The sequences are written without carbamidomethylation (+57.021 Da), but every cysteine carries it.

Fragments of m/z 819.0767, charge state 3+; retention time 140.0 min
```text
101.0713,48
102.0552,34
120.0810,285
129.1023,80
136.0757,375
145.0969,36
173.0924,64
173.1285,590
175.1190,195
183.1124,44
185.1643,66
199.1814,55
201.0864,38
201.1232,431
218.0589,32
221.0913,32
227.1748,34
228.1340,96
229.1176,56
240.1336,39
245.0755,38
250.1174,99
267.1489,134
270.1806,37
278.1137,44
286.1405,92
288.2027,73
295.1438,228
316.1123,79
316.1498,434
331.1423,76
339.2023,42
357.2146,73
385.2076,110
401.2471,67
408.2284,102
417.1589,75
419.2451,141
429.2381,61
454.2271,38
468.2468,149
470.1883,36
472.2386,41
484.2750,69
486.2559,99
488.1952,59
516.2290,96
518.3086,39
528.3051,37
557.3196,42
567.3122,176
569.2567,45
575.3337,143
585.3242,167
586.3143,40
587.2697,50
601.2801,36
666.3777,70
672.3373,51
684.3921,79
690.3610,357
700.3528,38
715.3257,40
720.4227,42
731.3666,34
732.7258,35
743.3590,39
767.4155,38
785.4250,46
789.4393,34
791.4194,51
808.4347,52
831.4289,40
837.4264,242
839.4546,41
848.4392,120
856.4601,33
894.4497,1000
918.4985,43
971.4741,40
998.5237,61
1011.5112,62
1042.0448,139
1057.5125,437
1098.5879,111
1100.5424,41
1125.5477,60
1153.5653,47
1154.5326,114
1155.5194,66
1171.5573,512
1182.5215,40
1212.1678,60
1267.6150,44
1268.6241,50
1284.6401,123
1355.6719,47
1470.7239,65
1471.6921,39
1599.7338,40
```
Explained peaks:
175.1190: y1
288.2027: y2
419.2451: y3
518.3086: y4
575.3337: y5
690.3610: y6
837.4264: y7
894.4497: y8
1057.5125: y9
1171.5573: y10
1284.6401: y11
1355.6719: y12
1599.7338: y14
201.1232: b2
316.1498: b3
429.2381: b4
486.2559: b5
585.3242: b6
684.3921: b7
1100.5424: b11
1154.5326: y10-NH3
1267.6150: y11-NH3
183.1124: b2-H2O
468.2468: b5-H2O
567.3122: b6-H2O
666.3777: b7-H2O
1153.5653: b12-H2O
173.1285: a2
145.0969: int. TA-CO
173.0924: int. TA
201.0864: int. AE
221.0913: int. YG
228.1340: int. LN
229.1176: int. DI
245.0755: int. ED
250.1174: int. NY-CO
270.1806: int. IGV
278.1137: int. NY
286.1405: int. DIG
316.1123: int. AED
357.2146: int. GVVT
385.2076: int. VDIG
417.1589: int. TAED
102.0552: E immonium
120.0810: F immonium
136.0757: Y immonium
1268.6241: y11-NH3 iso1
Proposed peptide: TVDIGVVTAEDALNYGFS(fo)GVMLR
Confidence in the match: 90%
Other candidates: none in contention
Molecular formula: C108H171N27O36S
Calculated monoisotopic mass: 2454.2101 Da
Mass error: -0.7 ppm
Bond coverage: 19 of 22
Protein's organism: Mus musculus
Observed mass: 2454.208 Da
Residues whose order the peaks leave open: T1-V2, T8-A9, E10-D11

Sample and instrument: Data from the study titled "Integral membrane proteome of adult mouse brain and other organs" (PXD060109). This one is from Mus musculus. The sample: genotype: wild type; material: heart; extract: integral membrane fraction (carbonate-extracted); time: adult. Digestion of the proteins employed trypsin.